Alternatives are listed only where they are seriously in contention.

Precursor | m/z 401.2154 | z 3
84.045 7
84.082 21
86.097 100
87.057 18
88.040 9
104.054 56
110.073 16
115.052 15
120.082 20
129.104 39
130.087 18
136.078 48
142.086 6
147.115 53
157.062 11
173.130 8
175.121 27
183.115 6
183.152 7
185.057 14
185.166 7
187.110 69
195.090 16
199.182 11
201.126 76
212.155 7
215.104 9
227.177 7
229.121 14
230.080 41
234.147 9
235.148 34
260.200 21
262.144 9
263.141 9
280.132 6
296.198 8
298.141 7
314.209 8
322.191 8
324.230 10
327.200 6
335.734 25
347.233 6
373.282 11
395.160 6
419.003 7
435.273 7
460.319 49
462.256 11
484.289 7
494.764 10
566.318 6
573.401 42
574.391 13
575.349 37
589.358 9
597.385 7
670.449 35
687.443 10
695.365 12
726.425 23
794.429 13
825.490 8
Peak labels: 175.121 [y1 +R], 322.191 [y2 +F], 435.273 [y3 +L], 566.318 [y4 +M], 695.365 [y5 +E], 794.429 [y6 +V], 494.764 [y8^2 +GH], 115.052 [b2 +GG], 87.057 [a2], 84.045 [immonium E-H2O], 86.097 [immonium L/I], 104.054 [immonium M], 110.073 [immonium H], 120.082 [immonium F]
Putative peptide: GGVGHVEMLFR
How sure: confident, 98%
Not ruled out: -
Modified residues: none
Monoisotopic mass: 1200.6074 Da
Mass error: +14.1 ppm
Backbone bonds with an ion: 8 of 10
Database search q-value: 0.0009
Source protein: WD repeat domain phosphoinositide-interacting protein 3 (WDR45B, Q5MNZ6)
Residues: 52-62
Termini: one end was not made by the enzyme
Residues whose order the peaks leave open: G4-H5

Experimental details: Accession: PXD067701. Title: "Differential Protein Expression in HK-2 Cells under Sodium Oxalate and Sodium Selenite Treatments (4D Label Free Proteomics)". Species: Homo sapiens. Sample details: strain: HK-2; material: cells. Protease used: trypsin. Note that the data were acquired on Q Exactive with HCD fragmentation.